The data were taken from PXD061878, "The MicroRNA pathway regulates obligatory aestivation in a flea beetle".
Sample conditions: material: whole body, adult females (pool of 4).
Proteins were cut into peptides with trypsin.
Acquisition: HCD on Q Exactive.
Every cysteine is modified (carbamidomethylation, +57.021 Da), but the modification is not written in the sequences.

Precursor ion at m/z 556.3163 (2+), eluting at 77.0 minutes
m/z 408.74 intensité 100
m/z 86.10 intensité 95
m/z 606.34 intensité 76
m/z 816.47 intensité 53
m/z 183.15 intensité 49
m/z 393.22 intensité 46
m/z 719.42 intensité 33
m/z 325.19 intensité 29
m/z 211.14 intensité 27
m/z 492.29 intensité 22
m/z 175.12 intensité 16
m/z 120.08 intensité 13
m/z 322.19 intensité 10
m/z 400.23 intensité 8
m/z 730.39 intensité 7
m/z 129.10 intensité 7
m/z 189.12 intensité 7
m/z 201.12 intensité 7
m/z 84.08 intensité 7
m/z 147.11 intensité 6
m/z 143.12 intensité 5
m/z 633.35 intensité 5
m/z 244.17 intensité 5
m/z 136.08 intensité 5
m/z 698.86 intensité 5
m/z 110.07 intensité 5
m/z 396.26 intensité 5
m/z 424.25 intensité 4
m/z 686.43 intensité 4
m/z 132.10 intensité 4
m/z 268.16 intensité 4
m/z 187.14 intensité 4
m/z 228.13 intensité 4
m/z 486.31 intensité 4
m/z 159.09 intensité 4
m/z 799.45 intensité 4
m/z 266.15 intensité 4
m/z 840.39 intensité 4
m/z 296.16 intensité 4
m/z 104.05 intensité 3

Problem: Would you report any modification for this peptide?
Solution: Yes. What should be reported: cyclisation to pyroglutamate on the N-terminus.

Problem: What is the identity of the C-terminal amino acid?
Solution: That is arginine (R).

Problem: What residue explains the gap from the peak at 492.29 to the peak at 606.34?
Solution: Here the gap is 114.05, a match for asparagine (N) with its residue mass of 114.04.

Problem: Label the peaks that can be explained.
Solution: 86.10 L/I immonium | 120.08 F immonium | 175.12 y1+ | 183.15 internal LP-CO | 211.14 internal LP | 228.13 internal LN | 268.16 a3+ | 296.16 b3+ | 322.19 y2+ | 325.19 internal PLN | 393.22 y3+ | 400.23 y7-NH3++ | 408.74 y7++ | 424.25 internal PLNV | 492.29 y4+ | 606.34 y5+ | 799.45 y7-NH3+ | 816.47 y7+

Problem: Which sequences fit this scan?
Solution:
1. (pyro)-QALPLNVAFR: 0.99